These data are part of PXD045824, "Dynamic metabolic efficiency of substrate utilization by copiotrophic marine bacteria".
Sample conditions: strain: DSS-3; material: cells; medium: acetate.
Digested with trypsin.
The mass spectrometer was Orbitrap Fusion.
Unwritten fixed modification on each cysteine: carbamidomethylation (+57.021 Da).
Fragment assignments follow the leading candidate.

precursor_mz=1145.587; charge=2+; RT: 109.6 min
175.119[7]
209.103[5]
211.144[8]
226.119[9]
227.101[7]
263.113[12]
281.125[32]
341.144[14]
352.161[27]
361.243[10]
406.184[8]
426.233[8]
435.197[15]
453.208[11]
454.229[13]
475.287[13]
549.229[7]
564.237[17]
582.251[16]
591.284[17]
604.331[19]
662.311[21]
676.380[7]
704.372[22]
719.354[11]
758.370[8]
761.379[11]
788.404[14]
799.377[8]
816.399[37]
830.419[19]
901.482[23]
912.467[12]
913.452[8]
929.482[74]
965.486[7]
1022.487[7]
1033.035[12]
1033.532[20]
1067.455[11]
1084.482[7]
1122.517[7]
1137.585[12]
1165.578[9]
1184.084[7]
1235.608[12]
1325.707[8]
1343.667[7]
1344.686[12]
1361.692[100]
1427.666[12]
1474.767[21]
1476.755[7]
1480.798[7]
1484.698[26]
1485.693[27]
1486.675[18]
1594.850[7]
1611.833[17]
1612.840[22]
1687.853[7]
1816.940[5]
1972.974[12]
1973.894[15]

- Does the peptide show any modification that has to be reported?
  No modifications to list.

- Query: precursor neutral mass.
  The neutral mass is 2289.159 Da, from (m/z − 1.00728) × 2.

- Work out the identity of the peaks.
  361.243 is y3 +TIK, 475.287 is y4 +N, 604.331 is y5 +E, 719.354 is y6 +D, 965.486 is y8 +FV, 1165.578 is y10 +AE, 1361.692 is y12 +PV, 1474.767 is y13 +I, 1611.833 is y14 +H, 1033.035 is y18^2, 226.119 is b3 +GPA, 816.399 is b8, 929.482 is b9 +I, 1343.667 is y12-H2O, 549.229 is b6-NH3, 662.311 is b7-NH3, 799.377 is b8-NH3, 912.467 is b9-NH3, 788.404 is a8, 901.482 is a9, 211.144 is IP internal, 227.101 is PE internal, 341.144 is PEN internal, 454.229 is PENL internal, 591.284 is PENLH internal, 704.372 is PENLHI internal, 1033.532 is y18^2 13C, 1612.840 is y14 13C

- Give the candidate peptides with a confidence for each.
  GPAPENLHIPVAEFVDENTIK
Confidence: 0.99
Alternative assignments: none in contention

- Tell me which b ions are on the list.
  b3, b8 and b9.

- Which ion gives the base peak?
  Assignment for m/z 1361.692: y12, i.e. the last 12 residues (PVAEFVDENTIK), charge 1+.

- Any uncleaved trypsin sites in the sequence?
  None present.